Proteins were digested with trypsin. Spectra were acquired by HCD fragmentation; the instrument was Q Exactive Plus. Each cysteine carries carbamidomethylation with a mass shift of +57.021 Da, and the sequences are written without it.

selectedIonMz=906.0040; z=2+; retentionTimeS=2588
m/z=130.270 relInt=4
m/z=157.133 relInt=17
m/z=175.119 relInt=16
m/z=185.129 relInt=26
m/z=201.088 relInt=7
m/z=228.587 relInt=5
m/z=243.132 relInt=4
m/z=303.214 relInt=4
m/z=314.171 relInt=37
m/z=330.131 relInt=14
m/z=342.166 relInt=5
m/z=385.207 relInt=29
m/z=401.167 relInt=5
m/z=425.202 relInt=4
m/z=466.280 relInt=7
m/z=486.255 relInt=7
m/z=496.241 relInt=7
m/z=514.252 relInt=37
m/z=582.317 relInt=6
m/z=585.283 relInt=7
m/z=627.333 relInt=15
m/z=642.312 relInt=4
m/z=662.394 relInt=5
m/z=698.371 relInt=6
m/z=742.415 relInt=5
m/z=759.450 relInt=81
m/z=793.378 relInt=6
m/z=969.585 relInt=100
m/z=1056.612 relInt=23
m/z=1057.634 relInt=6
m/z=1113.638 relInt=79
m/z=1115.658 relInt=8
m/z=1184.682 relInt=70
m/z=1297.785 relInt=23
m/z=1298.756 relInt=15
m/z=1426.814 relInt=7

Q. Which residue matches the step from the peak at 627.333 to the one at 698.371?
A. The gap equals 71.038 and corresponds to alanine (A), which has a residue mass of 71.037.

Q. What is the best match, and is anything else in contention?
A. ALEAELAGSPIPPVYKR (confidence 0.99)

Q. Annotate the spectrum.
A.
mz,ion
157.133,a2
175.119,y1
185.129,b2
201.088,internal EA
243.132,internal LE
303.214,y2
314.171,b3
330.131,internal EAE
385.207,b4
466.280,y3
486.255,a5
496.241,b5-H2O
514.252,b5
627.333,b6
662.394,y5
698.371,b7
742.415,y6-NH3
759.450,y6
969.585,y8
1056.612,y9
1113.638,y10
1184.682,y11
1426.814,y13